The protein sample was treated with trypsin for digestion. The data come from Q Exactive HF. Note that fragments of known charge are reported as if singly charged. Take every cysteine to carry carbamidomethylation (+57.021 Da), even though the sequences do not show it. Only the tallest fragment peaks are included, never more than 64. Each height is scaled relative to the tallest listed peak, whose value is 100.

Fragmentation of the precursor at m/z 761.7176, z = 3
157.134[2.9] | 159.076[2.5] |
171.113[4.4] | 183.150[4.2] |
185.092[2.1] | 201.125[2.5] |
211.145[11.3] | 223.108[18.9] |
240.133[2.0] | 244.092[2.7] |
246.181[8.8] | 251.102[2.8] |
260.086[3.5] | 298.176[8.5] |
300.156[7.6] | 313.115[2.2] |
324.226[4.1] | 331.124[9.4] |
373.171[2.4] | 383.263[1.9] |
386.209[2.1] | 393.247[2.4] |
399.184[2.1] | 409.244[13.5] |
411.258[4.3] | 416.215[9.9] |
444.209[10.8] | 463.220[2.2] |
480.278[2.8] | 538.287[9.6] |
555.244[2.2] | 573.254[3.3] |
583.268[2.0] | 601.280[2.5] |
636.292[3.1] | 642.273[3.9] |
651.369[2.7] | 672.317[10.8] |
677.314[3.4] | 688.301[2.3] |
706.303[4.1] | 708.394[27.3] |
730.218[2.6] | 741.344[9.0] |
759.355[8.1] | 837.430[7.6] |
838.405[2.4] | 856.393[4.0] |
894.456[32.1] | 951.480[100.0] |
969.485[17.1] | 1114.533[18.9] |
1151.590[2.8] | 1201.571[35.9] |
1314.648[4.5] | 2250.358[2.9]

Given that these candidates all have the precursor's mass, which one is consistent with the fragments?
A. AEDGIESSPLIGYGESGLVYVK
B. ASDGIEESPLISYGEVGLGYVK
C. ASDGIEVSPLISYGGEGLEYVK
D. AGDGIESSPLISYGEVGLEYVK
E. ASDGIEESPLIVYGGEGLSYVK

The peptide is ASDGIEVSPLISYGGEGLEYVK (C).

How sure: very strong, 99%
Fragment assignments: 246.18 is y2+ +VK, 409.24 is y3+ +Y, 538.29 is y4+ +E, 651.37 is y5+ +L, 708.39 is y6+ +G, 837.43 is y7+ +E, 894.46 is y8+ +G, 951.48 is y9+ +G, 1114.53 is y10+ +Y, 1201.57 is y11+ +S, 601.28 is y11++, 1314.65 is y12+ +I, 159.08 is b2+ +AS, 331.12 is b4+ +DG, 444.21 is b5+ +I, 573.25 is b6+ +E, 672.32 is b7+ +V, 759.36 is b8+ +S, 856.39 is b9+ +P, 969.49 is b10+ +L, 313.12 is b4-H2O+, 555.24 is b6-H2O+, 741.34 is b8-H2O+, 838.41 is b9-H2O+, 1151.59 is b12-H2O+, 416.22 is a5+, 171.11 is internal GI, 183.15 is internal PL-CO, 185.09 is internal SP, 201.13 is internal IS, 211.15 is internal PL, 223.11 is internal SY-CO, 244.09 is internal GGE, 251.10 is internal SY, 260.09 is internal SDG, 298.18 is internal SPL, 300.16 is internal GIE, 324.23 is internal PLI, 373.17 is internal SDGI, 411.26 is internal SPLI, 463.22 is internal GLEY